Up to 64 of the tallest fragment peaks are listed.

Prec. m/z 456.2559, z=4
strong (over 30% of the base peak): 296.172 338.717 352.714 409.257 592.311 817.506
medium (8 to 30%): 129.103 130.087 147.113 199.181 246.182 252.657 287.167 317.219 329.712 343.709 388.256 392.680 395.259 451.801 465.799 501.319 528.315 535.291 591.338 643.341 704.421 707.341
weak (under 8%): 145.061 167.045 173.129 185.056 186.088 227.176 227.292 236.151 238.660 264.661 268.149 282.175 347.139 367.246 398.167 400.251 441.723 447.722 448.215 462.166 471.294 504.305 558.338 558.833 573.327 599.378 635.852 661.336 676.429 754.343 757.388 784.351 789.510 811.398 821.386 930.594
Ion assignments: 147.11 y1 +K, 246.18 y2 +V, 317.22 y3 +A, 388.26 y4 +A, 535.29 y5 +M[Oxidation], 268.15 y5++, 592.31 y6 +G, 707.34 y7 +N[Deamidated], 821.39 y8 +N, 367.25 b3 +RPI, 504.31 b4 +H, 252.66 b4++, 591.34 b5 +S, 296.17 b5++, 704.42 b6 +I, 352.71 b6++, 817.51 b7 +L, 409.26 b7++, 930.59 b8 +I, 465.80 b8++, 501.32 b9++ +A, 558.34 b10++ +N, 129.10 y1-H2O, 130.09 y1-NH3, 471.29 y5-CH4SO, 528.32 y6-CH4SO, 643.34 y7-CH4SO, 757.39 y8-CH4SO, 236.15 b2-H2O, 573.33 b5-H2O, 287.17 b5-H2O++, 343.71 b6-H2O++, 400.25 b7-H2O++, 635.85 b12-NH3++, 676.43 a6, 789.51 a7, 186.09 internal AN, 199.18 internal IL-CO, 227.18 internal IL, 347.14 internal GM[Oxidation]AA
Call: RPIHSILIANN[Deamidated]GM[Oxidation]AAVK - secure
Mods: deamidation on N11 and oxidation on M13
Theoretical neutral mass: 1820.9931 Da
Precursor error: +0.8 ppm
Bonds covered: 14 of 16
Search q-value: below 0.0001

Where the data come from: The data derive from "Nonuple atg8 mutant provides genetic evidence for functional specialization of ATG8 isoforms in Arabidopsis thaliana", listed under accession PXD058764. Species sampled: Arabidopsis thaliana. Sample details: strain: Col-0; material: seedlings, 7-day-old; extract: streptavidin pull-down of biotinylated proteins, on-bead trypsin digest. Cleavage enzyme: trypsin. For these measurements the instrument was Orbitrap Exploris 480 and fragmentation was done by HCD.